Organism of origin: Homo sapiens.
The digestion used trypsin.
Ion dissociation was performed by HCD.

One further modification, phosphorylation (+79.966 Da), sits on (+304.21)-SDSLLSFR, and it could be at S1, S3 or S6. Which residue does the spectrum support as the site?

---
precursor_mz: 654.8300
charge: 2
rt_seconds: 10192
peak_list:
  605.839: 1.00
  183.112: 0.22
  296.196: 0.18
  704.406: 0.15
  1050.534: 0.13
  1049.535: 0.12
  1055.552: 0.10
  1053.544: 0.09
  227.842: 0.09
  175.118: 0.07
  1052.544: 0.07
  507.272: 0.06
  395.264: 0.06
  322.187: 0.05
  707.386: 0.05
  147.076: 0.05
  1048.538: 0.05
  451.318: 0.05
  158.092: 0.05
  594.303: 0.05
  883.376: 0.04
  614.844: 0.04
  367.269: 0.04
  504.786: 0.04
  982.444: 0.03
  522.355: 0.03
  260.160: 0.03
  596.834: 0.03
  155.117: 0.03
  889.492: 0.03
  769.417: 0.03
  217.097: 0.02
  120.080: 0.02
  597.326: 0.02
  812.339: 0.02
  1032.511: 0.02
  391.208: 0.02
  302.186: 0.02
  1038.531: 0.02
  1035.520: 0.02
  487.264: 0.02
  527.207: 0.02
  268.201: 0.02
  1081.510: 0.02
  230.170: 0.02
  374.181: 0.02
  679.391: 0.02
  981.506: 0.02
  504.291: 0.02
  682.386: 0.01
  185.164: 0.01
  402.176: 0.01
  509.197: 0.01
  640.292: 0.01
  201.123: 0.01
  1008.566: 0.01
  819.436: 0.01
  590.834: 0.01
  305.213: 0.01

Modified at S6: (+304.21)-SDSLLS(+79.97)FR. A fit to b3 at 594.303 and b4 at 707.386 is obtained with S6 and not with S3. b2 at 507.272, b3 at 594.303 and b4 at 707.386 will fit S6 but will not fit S1.

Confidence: 0.99
Peak identities: 120.080 F immonium, 158.092 y1-NH3, 175.118 y1, 183.112 int(SL-H2O), 201.123 int(SL), 305.213 intact tag, 322.187 y2, 391.208 y3-H3PO4, 504.291 y4-H3PO4, 507.272 b2, 594.303 b3, 605.839 prec-H3PO4^2, 679.391 a4, 704.406 y6-H3PO4, 707.386 b4, 819.436 y7-H3PO4, 889.492 b6-H3PO4